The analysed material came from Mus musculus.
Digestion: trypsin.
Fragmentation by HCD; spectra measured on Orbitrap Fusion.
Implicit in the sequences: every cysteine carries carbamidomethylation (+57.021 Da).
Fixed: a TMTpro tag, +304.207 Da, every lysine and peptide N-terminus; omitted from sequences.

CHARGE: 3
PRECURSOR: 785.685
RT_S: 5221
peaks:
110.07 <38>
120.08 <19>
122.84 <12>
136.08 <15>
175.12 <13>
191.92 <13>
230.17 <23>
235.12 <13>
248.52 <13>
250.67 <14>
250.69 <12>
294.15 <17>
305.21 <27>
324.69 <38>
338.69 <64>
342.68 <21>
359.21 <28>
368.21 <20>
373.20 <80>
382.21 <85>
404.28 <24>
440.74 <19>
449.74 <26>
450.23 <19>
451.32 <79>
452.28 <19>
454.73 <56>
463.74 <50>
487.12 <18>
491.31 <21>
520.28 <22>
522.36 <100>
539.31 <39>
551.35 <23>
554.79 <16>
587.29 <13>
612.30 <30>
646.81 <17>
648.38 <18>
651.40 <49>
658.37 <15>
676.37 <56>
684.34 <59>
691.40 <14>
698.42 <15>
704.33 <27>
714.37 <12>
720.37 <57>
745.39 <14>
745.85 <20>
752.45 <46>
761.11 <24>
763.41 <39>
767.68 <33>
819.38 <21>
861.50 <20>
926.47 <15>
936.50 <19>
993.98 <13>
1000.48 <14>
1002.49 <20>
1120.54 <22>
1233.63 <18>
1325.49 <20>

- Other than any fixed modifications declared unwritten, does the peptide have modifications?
  Yes. The peptide carries the following: phosphorylation on S7 and phosphorylation on S9.

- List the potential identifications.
  FSHSYLS[Phospho]DS[Phospho]DTEAK
Confidence in the match: secure, 98%

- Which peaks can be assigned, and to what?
  451.32 [y1] | 522.36 [y2] | 651.40 [y3] | 752.45 [y4] | 452.28 [b1] | 539.31 [b2] | 676.37 [b3] | 338.69 [b3 2+] | 763.41 [b4] | 382.21 [b4 2+] | 926.47 [b5] | 463.74 [b5 2+] | 520.28 [b6 2+] | 368.21 [y4-NH3 2+] | 936.50 [y6-H3PO4] | 658.37 [b3-H2O] | 745.39 [b4-H2O] | 373.20 [b4-H2O 2+] | 454.73 [b5-H2O 2+] | 554.79 [b7-H3PO4 2+] | 612.30 [b8-H3PO4 2+] | 648.38 [a3] | 110.07 [imm H] | 120.08 [imm F] | 136.08 [imm Y] | 305.21 [cleaved tag]

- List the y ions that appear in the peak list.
  y1, y2, y3 and y4.

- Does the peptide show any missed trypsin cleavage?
  No missed sites.

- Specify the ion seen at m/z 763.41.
  The ion at m/z 763.41 is b4, corresponding to the first 4 residues (FSHS), charge 1+.